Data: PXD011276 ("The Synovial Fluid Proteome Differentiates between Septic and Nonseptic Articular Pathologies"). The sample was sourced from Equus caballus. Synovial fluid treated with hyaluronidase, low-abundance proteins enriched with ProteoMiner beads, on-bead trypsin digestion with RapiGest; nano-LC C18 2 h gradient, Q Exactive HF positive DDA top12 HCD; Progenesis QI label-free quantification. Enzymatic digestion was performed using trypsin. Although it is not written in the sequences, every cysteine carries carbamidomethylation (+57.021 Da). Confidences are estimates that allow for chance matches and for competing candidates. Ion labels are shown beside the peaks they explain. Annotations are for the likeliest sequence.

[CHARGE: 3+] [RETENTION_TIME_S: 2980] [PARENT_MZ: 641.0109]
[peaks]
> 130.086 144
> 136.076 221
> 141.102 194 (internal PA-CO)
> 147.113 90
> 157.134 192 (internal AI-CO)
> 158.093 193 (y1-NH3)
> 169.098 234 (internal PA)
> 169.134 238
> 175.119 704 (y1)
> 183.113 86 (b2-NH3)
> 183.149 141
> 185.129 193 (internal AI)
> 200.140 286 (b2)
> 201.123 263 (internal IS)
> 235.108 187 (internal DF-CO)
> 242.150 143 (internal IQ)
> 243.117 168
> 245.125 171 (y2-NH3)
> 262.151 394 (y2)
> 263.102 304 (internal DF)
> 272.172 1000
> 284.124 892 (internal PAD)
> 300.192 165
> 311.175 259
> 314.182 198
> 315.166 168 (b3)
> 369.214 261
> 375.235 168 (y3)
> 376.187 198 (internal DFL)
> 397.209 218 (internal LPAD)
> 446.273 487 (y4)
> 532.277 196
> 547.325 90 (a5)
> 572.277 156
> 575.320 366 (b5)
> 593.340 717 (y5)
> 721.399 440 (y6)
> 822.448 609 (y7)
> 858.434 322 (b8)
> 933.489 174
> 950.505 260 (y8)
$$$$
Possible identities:
#1 AKDFLPADIQTQFAISR, confident, 99%
PTMs: none; Chemical formula: C87H137N23O26; Theoretical neutral mass: 1920.0105 Da; Share of listed intensity explained: 71%; From protein: Sorting nexin-8 (SNX8, A0A3Q2HL85); Observed mass: 1920.011 Da; Residues whose order the peaks leave open: A1-K2, F4-L5, P6-D8